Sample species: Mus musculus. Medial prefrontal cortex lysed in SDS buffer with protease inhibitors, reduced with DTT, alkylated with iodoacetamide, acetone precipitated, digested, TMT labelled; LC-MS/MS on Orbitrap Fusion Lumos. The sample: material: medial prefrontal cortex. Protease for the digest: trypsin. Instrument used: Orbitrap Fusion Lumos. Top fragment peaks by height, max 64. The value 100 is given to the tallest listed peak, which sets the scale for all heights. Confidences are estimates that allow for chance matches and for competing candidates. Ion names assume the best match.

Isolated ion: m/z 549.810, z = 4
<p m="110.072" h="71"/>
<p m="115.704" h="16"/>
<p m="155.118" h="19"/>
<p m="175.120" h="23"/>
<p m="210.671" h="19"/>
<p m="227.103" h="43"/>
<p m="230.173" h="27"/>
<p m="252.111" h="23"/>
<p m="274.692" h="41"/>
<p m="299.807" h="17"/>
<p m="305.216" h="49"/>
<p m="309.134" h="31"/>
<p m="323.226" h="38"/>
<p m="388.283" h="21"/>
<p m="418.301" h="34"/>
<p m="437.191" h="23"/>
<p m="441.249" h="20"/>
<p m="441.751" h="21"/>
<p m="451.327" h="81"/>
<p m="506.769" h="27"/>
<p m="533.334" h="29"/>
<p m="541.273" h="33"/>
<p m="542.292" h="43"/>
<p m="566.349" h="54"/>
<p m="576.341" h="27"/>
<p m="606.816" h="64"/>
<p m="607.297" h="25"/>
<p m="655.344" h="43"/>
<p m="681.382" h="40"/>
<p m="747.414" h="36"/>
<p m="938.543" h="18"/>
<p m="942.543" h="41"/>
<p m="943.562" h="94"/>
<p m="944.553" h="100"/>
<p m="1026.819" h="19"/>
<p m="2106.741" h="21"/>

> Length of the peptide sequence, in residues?
The peptide is 14 residues long.

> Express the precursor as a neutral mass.
2195.211 Da, which is the difference m/z − 1.00728 multiplied by 4.

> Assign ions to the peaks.
y1 = 451.327; y2^2 = 274.692; b2 = 576.341; b5^2 = 441.249; b6^2 = 506.769; b7^2 = 542.292; b8^2 = 606.816; b9^2 = 655.344; imm. H = 110.072; cleaved tag = 305.216; b5^2 isotope = 441.751

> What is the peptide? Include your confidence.
1. (tmtpro)-RDHPAMAEPLPEPK(tmtpro), probability 0.99